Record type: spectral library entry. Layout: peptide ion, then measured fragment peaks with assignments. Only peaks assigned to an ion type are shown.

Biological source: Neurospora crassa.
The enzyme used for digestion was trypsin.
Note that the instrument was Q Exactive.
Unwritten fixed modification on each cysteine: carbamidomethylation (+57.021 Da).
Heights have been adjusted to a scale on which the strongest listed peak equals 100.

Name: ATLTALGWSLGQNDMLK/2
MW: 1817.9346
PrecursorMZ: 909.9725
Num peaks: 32
129.103 59 y1-H2O
130.087 27 y1-NH3
145.098 17 a2
147.113 68 y1
155.082 27 b2-H2O
159.092 48 immonium W
173.093 60 b2
185.128 22 internal AL
187.144 26 internal TL-CO
197.129 40 internal TL-H2O
215.141 45 internal TL
242.151 46 internal ALG
260.197 37 y2
268.166 100 b3-H2O
286.176 41 b3
361.118 24 internal NDM
369.214 91 b4-H2O
387.227 30 b4
391.237 23 y3
415.157 20 internal GQND
440.252 91 b5-H2O
458.263 22 b5
506.266 30 y4
553.337 18 b6-H2O
620.312 45 y5
748.367 16 y6
805.389 89 y7
918.473 51 y8
1005.502 96 y9
1191.567 26 y10
1248.609 86 y11
1361.695 30 y12
Confidence: confident, 99%

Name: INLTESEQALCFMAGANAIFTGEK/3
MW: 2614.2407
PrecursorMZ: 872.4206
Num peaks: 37
101.072 7 immonium Q
104.054 17 immonium M
120.081 100 immonium F
129.103 23 y1-H2O
130.087 7 y1-NH3
133.044 31 immonium C(cam)
147.113 16 y1
187.144 8 internal LT-CO
200.140 8 a2
215.138 8 internal LT
221.129 9 internal FT-CO
228.135 47 b2
249.124 9 internal FT
274.125 6 internal LC
280.112 14 internal CF-CO
299.172 8 internal NAI
308.107 11 internal CF
314.145 12 internal AGAN
333.178 18 y3
341.219 12 b3
434.226 32 y4
439.148 8 internal CFM
571.313 6 b5
581.295 48 y5
658.336 8 b6
694.381 19 y6
765.418 11 y7
787.391 6 b7
879.459 17 y8
915.445 9 b8
950.495 9 y9
968.473 7 b9-H2O
969.465 8 b9-NH3
986.486 19 b9
1007.520 38 y10
1078.556 27 y11
1209.610 7 y12
Confidence: confident, 99%

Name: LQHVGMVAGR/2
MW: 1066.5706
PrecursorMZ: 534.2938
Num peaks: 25
101.072 6 immonium Q
104.053 2 immonium M
110.072 77 immonium H
112.087 7 immonium R-NH3
129.066 2 internal AG
143.118 2 internal VA-CO
158.093 13 y1-NH3
171.113 2 internal VA
175.120 36 y1
209.140 35 internal HV-CO
215.114 7 y2-NH3
225.124 7 b2-NH3
232.140 3 y2
237.135 25 internal HV
242.149 6 b2
286.152 10 y3-NH3
288.138 8 internal VGM
303.176 8 y3
361.198 8 b3-H2O
379.209 26 b3
402.246 7 y4
413.721 16 y8++
590.309 100 y6
689.378 59 y7
826.438 41 y8
Confidence: confident, 99%

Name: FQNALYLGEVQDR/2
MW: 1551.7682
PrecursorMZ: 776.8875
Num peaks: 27
101.072 4 immonium Q
120.081 100 immonium F
136.076 12 immonium Y
158.093 9 y1-NH3
175.119 46 y1
186.088 10 internal NA
243.110 7 internal QN
259.108 17 b2-NH3
276.135 47 b2
290.147 4 y2
299.172 15 internal NAL
314.147 9 internal QNA
373.152 8 b3-NH3
390.178 20 b3
401.177 5 y3-NH3
418.205 6 y3
433.219 3 a4
444.189 7 b4-NH3
461.216 13 b4
517.274 18 y4
646.318 6 y5
703.339 46 y6
816.422 42 y7
979.487 59 y8
1092.573 26 y9
1163.611 13 y10
1277.651 22 y11
Confidence: confident, 99%